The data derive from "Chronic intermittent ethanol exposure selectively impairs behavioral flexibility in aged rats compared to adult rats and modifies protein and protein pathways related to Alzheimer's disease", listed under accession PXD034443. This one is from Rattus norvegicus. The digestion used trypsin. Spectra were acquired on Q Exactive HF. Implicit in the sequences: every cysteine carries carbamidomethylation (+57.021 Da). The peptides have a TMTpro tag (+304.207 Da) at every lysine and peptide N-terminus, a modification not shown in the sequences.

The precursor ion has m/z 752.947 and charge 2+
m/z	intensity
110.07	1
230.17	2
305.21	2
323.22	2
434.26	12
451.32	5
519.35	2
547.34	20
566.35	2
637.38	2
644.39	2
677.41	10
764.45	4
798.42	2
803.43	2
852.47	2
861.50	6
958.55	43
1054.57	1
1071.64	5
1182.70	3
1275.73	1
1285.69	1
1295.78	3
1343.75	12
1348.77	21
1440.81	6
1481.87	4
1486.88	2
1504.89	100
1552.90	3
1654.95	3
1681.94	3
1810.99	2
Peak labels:
| m/z | ion |
|---|---|
| 451.32 | y1+ +K |
| 677.41 | y3+ +PE |
| 764.45 | y4+ +S |
| 861.50 | y5+ +P |
| 958.55 | y6+ +P |
| 1071.64 | y7+ +L |
| 434.26 | b1+ +E |
| 547.34 | b2+ +L |
| 644.39 | b3+ +P |
| 1054.57 | b7+ |
| 519.35 | a2+ |
| 1504.89 | parent+ |
| 305.21 | cleaved tag |
Potential peptides:
1. ELPPSPEK: high
Molecular formula: C56[13C]14H115N11[15N]4O20; Theoretical neutral mass: 1503.8794 Da; Bond coverage: 6 of 7; Taxon: Rattus norvegicus; Observed mass: 1503.879 Da; Order not shown by the fragments: P6-E7